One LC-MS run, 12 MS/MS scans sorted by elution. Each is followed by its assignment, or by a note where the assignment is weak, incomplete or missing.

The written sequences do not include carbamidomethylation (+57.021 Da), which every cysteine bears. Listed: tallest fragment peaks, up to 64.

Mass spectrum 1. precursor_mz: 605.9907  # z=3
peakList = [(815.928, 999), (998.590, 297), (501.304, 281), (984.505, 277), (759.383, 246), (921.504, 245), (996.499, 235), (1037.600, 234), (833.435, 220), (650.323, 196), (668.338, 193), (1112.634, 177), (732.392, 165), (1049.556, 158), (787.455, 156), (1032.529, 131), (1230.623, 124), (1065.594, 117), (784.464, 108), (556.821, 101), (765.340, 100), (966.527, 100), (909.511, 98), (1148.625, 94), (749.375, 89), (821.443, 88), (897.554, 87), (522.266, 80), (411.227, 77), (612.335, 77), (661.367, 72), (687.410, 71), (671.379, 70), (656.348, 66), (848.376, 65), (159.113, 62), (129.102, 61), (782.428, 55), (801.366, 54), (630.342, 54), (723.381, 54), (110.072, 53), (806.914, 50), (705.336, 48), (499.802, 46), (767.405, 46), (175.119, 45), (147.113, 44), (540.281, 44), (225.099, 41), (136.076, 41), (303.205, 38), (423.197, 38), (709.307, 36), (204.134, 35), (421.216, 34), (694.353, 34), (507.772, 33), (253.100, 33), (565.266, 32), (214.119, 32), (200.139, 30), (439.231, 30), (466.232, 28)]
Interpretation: HSTLTQVQYKEPSLGK
Chance of being right: 0.99
Peak annotations: 147.113 -> y(1), 204.134 -> y(2), 159.113 -> y(3)^2, 501.304 -> y(5), 630.342 -> y(6), 921.504 -> y(8), 1049.556 -> y(9), 1148.625 -> y(10), 225.099 -> b(2), 439.231 -> b(4), 540.281 -> b(5), 668.338 -> b(6), 767.405 -> b(7), 806.914 -> b(14)^2, 129.102 -> y(1)-H2O, 612.335 -> y(6)-H2O, 1032.529 -> y(9)-NH3, 421.216 -> b(4)-H2O, 522.266 -> b(5)-H2O, 650.323 -> b(6)-H2O, 110.072 -> H immonium, 136.076 -> Y immonium

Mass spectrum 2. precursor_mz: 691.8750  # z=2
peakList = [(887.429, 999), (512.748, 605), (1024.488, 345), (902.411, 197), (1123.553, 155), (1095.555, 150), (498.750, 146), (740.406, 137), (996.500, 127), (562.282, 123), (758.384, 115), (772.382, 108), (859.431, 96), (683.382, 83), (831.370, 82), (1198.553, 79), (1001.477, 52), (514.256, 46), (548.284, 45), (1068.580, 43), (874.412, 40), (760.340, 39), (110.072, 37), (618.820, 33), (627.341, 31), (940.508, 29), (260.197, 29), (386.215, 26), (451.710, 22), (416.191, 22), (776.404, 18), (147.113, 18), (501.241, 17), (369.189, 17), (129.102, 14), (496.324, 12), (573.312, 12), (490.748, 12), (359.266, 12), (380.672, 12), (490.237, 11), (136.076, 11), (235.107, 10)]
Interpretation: IREDLMEHVIK
Chance of being right: 0.99
Peak annotations: 147.113 -> y(1), 260.197 -> y(2), 359.266 -> y(3), 496.324 -> y(4), 627.341 -> b(5), 758.384 -> b(6), 887.429 -> b(7), 1024.488 -> b(8), 512.748 -> b(8)^2, 1123.553 -> b(9), 562.282 -> b(9)^2, 618.820 -> b(10)^2, 129.102 -> y(1)-H2O, 1095.555 -> y(9)-H2O, 548.284 -> y(9)-H2O^2, 859.431 -> a(7), 996.500 -> a(8), 110.072 -> H immonium
Likely interfering peptide: RPNDYNAAVAGSLGPTVPNR [z=3] - 386.215 -> y(3), 683.382 -> y(6), 740.406 -> y(7), 760.340 -> b(6), 831.370 -> b(7), 902.411 -> b(8), 1001.477 -> b(9), 1068.580 -> y(11)

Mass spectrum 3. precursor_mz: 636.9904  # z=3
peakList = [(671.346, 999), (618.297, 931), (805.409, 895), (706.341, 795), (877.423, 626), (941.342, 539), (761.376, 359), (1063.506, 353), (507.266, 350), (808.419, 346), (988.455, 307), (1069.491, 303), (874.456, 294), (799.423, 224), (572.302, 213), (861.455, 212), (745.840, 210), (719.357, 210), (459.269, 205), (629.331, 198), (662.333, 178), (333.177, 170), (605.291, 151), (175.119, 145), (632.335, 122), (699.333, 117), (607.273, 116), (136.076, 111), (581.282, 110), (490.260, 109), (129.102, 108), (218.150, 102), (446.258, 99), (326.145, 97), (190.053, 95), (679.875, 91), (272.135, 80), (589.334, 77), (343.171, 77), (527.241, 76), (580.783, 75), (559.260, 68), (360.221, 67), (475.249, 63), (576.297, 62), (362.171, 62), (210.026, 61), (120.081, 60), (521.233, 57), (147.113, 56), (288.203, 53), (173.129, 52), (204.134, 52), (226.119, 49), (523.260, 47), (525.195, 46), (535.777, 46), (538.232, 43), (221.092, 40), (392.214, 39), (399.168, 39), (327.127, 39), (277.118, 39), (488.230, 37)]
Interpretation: SEKDFVVVQGTGSEIDAK
Chance of being right: 0.99
Peak annotations: 147.113 -> y(1), 218.150 -> y(2), 333.177 -> y(3), 446.258 -> y(4), 662.333 -> y(6), 719.357 -> y(7), 877.423 -> y(9), 607.273 -> b(5), 706.341 -> b(6), 805.409 -> b(7), 129.102 -> y(1)-H2O, 988.455 -> y(10)-NH3, 362.171 -> int DFV, 120.081 -> F immonium

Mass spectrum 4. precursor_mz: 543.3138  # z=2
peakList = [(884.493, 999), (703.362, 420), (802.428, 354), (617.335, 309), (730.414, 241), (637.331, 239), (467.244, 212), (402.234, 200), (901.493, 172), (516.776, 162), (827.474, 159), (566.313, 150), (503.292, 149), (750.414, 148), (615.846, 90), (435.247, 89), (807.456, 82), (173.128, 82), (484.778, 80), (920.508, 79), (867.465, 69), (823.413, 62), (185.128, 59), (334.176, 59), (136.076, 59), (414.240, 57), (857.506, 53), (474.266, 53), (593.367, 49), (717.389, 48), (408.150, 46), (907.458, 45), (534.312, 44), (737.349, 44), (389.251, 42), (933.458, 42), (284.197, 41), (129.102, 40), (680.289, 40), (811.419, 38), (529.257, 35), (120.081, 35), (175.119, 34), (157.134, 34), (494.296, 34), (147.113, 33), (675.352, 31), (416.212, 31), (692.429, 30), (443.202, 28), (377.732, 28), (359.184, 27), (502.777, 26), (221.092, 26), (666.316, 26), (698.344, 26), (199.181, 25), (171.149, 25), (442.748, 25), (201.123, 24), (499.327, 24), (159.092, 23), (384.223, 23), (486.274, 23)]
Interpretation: ALVVSVDPTGK
Chance of being right: 0.99
Peak annotations: 147.113 -> y(1), 402.234 -> y(4), 703.362 -> y(7), 802.428 -> y(8), 901.493 -> y(9), 185.128 -> b(2), 284.197 -> b(3), 129.102 -> y(1)-H2O, 384.223 -> y(4)-H2O, 157.134 -> a(2), 534.312 -> precursor-H2O^2

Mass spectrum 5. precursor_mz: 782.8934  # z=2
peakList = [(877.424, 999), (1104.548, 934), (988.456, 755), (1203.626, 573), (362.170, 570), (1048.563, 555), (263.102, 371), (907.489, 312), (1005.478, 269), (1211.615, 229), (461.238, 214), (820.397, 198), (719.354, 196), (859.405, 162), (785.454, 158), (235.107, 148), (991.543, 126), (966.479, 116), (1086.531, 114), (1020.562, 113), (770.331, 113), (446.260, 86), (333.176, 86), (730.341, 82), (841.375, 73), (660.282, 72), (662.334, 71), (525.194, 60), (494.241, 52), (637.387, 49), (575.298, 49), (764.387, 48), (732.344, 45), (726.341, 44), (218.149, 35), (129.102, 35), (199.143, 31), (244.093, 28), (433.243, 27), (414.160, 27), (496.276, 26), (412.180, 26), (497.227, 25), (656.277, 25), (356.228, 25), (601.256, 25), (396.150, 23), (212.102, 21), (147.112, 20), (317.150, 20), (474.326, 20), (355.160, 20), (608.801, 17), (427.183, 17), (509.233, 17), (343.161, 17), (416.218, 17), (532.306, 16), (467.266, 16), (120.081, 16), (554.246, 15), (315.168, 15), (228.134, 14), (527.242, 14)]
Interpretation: DFVVVQGTGSEIDAK
Chance of being right: 0.99
Peak annotations: 147.112 -> y(1), 218.149 -> y(2), 333.176 -> y(3), 446.260 -> y(4), 575.298 -> y(5), 662.334 -> y(6), 719.354 -> y(7), 820.397 -> y(8), 877.424 -> y(9), 1005.478 -> y(10), 1104.548 -> y(11), 1203.626 -> y(12), 263.102 -> b(2), 362.170 -> b(3), 461.238 -> b(4), 129.102 -> y(1)-H2O, 315.168 -> y(3)-H2O, 859.405 -> y(9)-H2O, 988.456 -> y(10)-NH3, 494.241 -> y(10)-H2O^2, 1086.531 -> y(11)-H2O, 235.107 -> a(2), 433.243 -> a(4), 199.143 -> int VV, 228.134 -> int VQ, 120.081 -> F immonium
Likely interfering peptide: ATGEGVGPQEYTLIK [z=2] - 474.326 -> y(4), 637.387 -> y(5), 991.543 -> y(8), 1048.563 -> y(9)

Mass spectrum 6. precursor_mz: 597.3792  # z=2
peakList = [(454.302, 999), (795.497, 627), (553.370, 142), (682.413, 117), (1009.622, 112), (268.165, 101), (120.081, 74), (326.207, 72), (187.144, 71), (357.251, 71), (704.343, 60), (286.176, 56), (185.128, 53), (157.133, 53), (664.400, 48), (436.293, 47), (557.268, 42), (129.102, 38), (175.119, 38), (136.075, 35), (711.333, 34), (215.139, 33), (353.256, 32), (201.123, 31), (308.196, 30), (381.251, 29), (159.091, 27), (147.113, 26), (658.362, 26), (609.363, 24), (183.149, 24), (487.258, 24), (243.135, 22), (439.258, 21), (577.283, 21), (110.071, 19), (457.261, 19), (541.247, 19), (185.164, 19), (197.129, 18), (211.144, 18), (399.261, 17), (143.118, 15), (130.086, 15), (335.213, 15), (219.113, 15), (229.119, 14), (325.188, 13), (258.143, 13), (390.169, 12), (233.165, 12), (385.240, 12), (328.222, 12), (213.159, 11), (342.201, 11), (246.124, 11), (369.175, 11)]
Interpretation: TLLADLPPLLK
Chance of being right: 0.80
Lower-ranked matches: TLLALDPPLLK - 0.10
The peaks leave doubt about the order of one residue pair.
Peak annotations, taking the likeliest candidate: 147.113 -> y(1), 795.497 -> y(7), 215.139 -> b(2), 328.222 -> b(3), 399.261 -> b(4), 129.102 -> y(1)-H2O, 130.086 -> y(1)-NH3, 197.129 -> b(2)-H2O, 381.251 -> b(4)-H2O, 609.363 -> b(6)-H2O, 187.144 -> a(2), 308.196 -> int LPP

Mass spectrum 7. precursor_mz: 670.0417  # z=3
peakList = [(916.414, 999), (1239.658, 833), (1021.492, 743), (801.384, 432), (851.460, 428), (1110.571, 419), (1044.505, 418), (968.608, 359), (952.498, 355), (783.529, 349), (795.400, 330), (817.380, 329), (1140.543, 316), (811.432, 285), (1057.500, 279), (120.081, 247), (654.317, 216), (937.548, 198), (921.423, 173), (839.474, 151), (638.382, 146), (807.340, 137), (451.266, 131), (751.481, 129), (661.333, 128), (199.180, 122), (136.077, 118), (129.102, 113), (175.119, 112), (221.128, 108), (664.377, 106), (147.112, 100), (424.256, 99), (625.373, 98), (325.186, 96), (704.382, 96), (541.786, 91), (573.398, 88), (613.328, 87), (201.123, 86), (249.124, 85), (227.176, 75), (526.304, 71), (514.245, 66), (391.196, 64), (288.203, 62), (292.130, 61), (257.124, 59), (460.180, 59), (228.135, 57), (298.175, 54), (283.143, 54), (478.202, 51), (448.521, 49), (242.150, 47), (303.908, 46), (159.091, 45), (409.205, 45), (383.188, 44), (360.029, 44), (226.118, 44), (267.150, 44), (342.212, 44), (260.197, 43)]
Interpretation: TPVQVLLFSATFNDTVKK
Chance of being right: 0.90
Peak annotations: 147.112 -> y(1), 704.382 -> y(6), 851.460 -> y(7), 952.498 -> y(8), 1110.571 -> y(10), 298.175 -> b(3), 638.382 -> b(6), 751.481 -> b(7), 129.102 -> y(1)-H2O, 1239.658 -> y(11)-H2O, 409.205 -> b(4)-NH3, 664.377 -> precursor-NH3^3, 325.186 -> int PVQ, 120.081 -> F immonium

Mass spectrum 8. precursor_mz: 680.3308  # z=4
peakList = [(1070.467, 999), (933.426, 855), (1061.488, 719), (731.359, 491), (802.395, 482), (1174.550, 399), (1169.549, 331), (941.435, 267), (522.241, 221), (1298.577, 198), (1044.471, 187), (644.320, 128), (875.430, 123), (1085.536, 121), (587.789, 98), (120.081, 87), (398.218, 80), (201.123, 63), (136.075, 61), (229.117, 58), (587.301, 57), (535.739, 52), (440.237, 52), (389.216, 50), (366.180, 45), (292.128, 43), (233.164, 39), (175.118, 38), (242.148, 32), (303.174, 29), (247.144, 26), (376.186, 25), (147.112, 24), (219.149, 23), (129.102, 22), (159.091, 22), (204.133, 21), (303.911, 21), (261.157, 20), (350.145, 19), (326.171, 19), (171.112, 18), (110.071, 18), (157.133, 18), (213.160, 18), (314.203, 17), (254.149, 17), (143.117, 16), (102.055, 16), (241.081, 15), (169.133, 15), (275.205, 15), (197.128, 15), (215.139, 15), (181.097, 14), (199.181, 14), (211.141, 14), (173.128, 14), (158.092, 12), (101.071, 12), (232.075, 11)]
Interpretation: IFHPETSEEVEVFLQMASGFHQR
Chance of being right: 0.99
Peak annotations: 175.118 -> y(1), 303.174 -> y(2), 440.237 -> y(3), 587.301 -> y(4), 644.320 -> y(5), 731.359 -> y(6), 366.180 -> y(6)^2, 802.395 -> y(7), 933.426 -> y(8), 1061.488 -> y(9), 1174.550 -> y(10), 587.789 -> y(10)^2, 261.157 -> b(2), 398.218 -> b(3), 941.435 -> b(8), 1070.467 -> b(9), 535.739 -> b(9)^2, 1169.549 -> b(10), 1298.577 -> b(11), 158.092 -> y(1)-NH3, 1044.471 -> y(9)-NH3, 522.241 -> y(9)-H2O^2, 233.164 -> a(2), 201.123 -> int EV-CO, 219.149 -> int VF-CO, 229.117 -> int EV, 242.148 -> int LQ, 247.144 -> int VF, 292.128 -> int SGF, 376.186 -> int EVF, 389.216 -> int FLQ, 101.071 -> Q immonium, 102.055 -> E immonium, 110.071 -> H immonium, 120.081 -> F immonium

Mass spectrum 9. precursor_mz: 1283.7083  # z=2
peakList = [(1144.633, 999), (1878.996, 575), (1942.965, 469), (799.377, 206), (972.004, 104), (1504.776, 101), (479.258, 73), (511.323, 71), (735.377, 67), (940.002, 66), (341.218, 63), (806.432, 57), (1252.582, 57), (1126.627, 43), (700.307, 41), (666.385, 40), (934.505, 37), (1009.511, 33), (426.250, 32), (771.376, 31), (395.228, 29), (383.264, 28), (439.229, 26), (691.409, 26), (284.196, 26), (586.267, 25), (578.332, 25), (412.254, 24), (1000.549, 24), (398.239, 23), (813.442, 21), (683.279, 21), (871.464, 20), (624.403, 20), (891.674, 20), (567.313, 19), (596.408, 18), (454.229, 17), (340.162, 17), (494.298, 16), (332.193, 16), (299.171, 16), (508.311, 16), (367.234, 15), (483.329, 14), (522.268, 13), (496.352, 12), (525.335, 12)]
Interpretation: LVQIGIPGGGAVM(+15.99)NVPLQDLVFGQK
Chance of being right: 0.90
Peak annotations: 332.193 -> y(3), 479.258 -> y(4), 578.332 -> y(5), 691.409 -> y(6), 806.432 -> y(7), 934.505 -> y(8), 1144.633 -> y(10), 1504.776 -> y(13), 972.004 -> y(19)^2, 341.218 -> b(3), 511.323 -> b(5), 624.403 -> b(6), 1126.627 -> y(10)-H2O, 1878.996 -> y(19)-CH4SO, 940.002 -> y(19)-CH4SO^2, 494.298 -> b(5)-NH3, 483.329 -> a(5), 596.408 -> a(6), 284.196 -> int IGI, 299.171 -> int QIG, 340.162 -> int PGGGA, 398.239 -> int VQIG, 412.254 -> int QIGI, 439.229 -> int PGGGAV, 454.229 -> int PLQD, 567.313 -> int PLQDL, 666.385 -> int PLQDLV

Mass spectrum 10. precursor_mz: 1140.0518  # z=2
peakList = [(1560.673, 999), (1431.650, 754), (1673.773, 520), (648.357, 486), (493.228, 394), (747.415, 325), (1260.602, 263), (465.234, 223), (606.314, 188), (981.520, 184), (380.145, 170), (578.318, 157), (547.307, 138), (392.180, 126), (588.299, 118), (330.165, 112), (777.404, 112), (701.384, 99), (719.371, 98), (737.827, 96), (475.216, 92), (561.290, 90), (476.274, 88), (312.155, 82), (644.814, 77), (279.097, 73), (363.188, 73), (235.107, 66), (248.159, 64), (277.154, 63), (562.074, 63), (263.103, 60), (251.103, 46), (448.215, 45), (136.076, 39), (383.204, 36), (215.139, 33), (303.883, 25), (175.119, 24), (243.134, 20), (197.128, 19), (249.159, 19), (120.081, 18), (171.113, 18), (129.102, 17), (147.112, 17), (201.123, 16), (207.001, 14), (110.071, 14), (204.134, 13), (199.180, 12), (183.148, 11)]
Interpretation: LTDYLIEGDYDSFVTALDTK
Chance of being right: 0.99
Peak annotations: 147.112 -> y(1), 248.159 -> y(2), 363.188 -> y(3), 476.274 -> y(4), 547.307 -> y(5), 648.357 -> y(6), 747.415 -> y(7), 981.520 -> y(9), 1431.650 -> y(13), 1673.773 -> y(15), 215.139 -> b(2), 330.165 -> b(3), 493.228 -> b(4), 606.314 -> b(5), 129.102 -> y(1)-H2O, 197.128 -> b(2)-H2O, 312.155 -> b(3)-H2O, 475.216 -> b(4)-H2O, 588.299 -> b(5)-H2O, 701.384 -> b(6)-H2O, 465.234 -> a(4), 578.318 -> a(5), 201.123 -> int VT, 235.107 -> int SF, 243.134 -> int IE, 249.159 -> int YL-CO, 251.103 -> int DY-CO, 277.154 -> int YL, 279.097 -> int DY, 380.145 -> int TDY, 392.180 -> int DYL, 120.081 -> F immonium, 136.076 -> Y immonium

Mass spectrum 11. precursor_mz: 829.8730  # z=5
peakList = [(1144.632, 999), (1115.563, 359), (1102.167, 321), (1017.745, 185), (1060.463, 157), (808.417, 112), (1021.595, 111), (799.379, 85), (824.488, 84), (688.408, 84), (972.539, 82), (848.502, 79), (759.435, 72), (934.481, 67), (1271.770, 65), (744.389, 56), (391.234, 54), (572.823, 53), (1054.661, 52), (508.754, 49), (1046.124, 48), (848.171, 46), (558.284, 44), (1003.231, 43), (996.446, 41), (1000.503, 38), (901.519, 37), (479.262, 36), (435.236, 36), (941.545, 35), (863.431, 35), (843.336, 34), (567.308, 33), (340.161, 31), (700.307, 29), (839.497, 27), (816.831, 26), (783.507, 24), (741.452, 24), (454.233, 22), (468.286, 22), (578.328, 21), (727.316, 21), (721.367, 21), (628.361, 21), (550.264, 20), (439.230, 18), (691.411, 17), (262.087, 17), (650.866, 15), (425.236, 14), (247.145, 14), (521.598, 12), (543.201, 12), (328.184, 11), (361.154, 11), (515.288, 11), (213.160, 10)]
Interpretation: IDTGKLLSLLKPDGKLVQIGIPGGGAVM(+15.99)NVPLQDLVFGQK
Chance of being right: 0.90
Peak annotations: 479.262 -> y(4), 578.328 -> y(5), 691.411 -> y(6), 934.481 -> y(8), 1144.632 -> y(10), 572.823 -> y(10)^2, 515.288 -> b(5), 628.361 -> b(6), 741.452 -> b(7), 1054.661 -> b(10), 1102.167 -> b(21)^2, 824.488 -> b(25)^3, 1271.770 -> b(26)^2, 848.171 -> b(26)^3, 744.389 -> y(13)-NH3^2, 213.160 -> int LV, 247.145 -> int VF, 262.087 -> int M(+15.99)N, 328.184 -> int DLV, 340.161 -> int PGGGA, 361.154 -> int VM(+15.99)N, 439.230 -> int PGGGAV, 454.233 -> int PLQD, 848.502 -> b(26)^3 M+1

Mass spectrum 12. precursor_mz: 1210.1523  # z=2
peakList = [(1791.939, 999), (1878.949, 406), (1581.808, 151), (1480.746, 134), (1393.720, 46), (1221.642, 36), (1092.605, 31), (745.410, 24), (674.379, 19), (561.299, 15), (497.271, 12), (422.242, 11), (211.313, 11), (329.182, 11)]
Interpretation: VASVALSPITSATESFLAILSADR
Chance of being right: 0.90
Peak annotations: 561.299 -> y(5), 674.379 -> y(6), 745.410 -> y(7), 1092.605 -> y(10), 1221.642 -> y(11), 1393.720 -> y(13), 1480.746 -> y(14), 1581.808 -> y(15), 1791.939 -> y(17), 1878.949 -> y(18), 329.182 -> int ASVA

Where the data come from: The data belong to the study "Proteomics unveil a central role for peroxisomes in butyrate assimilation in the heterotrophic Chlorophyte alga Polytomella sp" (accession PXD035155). The sample was obtained from Polytomella sp. SAG 198.80. Sample conditions: strain: SAG 198.80; material: cells; medium: HBP medium with butyrate (1 gC/L); time: exponential growth phase. Digestion of the proteins employed trypsin. Instrument used: Q Exactive HF.